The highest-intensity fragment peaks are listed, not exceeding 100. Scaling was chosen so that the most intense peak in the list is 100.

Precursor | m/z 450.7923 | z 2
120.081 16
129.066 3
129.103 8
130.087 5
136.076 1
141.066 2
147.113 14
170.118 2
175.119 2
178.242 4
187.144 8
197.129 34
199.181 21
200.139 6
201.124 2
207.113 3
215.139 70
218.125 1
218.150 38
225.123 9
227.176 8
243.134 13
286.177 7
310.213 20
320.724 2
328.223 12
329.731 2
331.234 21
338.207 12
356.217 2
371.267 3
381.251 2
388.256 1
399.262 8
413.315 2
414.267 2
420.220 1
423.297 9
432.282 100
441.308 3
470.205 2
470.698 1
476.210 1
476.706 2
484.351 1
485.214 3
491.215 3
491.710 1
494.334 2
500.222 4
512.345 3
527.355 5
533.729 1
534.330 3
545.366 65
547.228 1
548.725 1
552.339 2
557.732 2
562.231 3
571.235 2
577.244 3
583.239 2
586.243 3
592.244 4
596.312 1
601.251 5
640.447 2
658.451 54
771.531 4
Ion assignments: 432.282 y4, 215.139 a2, 545.366 y5, 658.451 y6, 218.150 y2, 199.181 LL-CO internal, 331.234 y3, 147.113 y1, 243.134 b2, 328.223 a3, 338.207 b3-H2O, 225.123 b2-H2O, 227.176 LL internal, 129.103 y1-H2O, 399.262 ITLA internal, 286.177 TLA internal, 200.139 y2-H2O, 527.355 y5-H2O, 130.087 y1-NH3, 771.531 y7, 441.308 LLIT internal, 552.339 b5-H2O, 329.731 y6^2, 320.724 y6-H2O^2, 356.217 b3, 414.267 y4-H2O, 201.124 y2-NH3
Top candidate: ELLITLAK
Probability correct: 0.99
Formula: C42H77N9O12 | Calculated monoisotopic mass: 899.5692 Da | Error: +1.0 ppm | Bonds covered: 7 of 7 | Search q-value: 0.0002 | Measured neutral mass: 899.570 Da | Order taken from the database: none

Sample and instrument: The sample derives from Moorella thermoacetica ATCC 39073. Sample conditions: strain: ATCC 39073. The digestion used trypsin. Measured on Orbitrap Fusion Lumos (HCD).